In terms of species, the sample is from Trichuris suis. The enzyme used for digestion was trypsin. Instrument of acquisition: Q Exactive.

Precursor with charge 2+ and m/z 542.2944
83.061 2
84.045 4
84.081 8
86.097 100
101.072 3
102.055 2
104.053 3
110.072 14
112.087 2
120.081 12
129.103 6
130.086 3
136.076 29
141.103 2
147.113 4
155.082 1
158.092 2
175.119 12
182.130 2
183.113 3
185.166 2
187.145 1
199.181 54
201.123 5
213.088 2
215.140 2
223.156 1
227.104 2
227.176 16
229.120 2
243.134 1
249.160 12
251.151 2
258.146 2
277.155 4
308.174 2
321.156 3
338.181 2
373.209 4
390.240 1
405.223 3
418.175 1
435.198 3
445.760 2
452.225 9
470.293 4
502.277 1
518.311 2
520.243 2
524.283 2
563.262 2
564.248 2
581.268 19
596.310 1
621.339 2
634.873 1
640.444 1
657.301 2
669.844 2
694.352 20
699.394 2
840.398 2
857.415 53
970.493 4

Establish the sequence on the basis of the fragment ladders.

The neutral mass calculated from the precursor m/z 542.2944 and charge 2+ is 1082.574 Da.

For the y series, read from the C-terminus and start from water plus a proton (19.018):
y1 175.119: +156.101 = R
y2 338.181: +163.062 = Y
y3 452.225: +114.044 = N
y4 581.268: +129.043 = E
y5 694.352: +113.084 = L/I
y6 857.415: +163.063 = Y
y7 970.493: +113.078 = L/I
Gap from the last y ion to MH+: 113.09 = L/I

The b ladder begins at 1.007 (a proton) and is read from the N-terminus:
b2 227.176: +226.169 = perhaps L/I + L/I
b3 390.240: +163.064 = Y

This spectrum was matched to LIYLENYR, which has a computed mass of 1082.576 Da. The mass differences alone cannot distinguish L from I.

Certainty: 0.99
Fragment matches:
84.05 → imm E-H2O
86.10 → imm L/I
102.06 → imm E
112.09 → imm R-NH3
136.08 → imm Y
158.09 → y1-NH3
175.12 → y1
199.18 → a2
215.14 → LE-CO internal
227.18 → b2
243.13 → LE internal
249.16 → IY-CO internal
277.16 → IY internal
321.16 → y2-NH3
338.18 → y2
390.24 → b3
435.20 → y3-NH3
452.23 → y3
520.24 → YLEN internal
563.26 → y4-H2O
581.27 → y4
694.35 → y5
857.42 → y6
970.49 → y7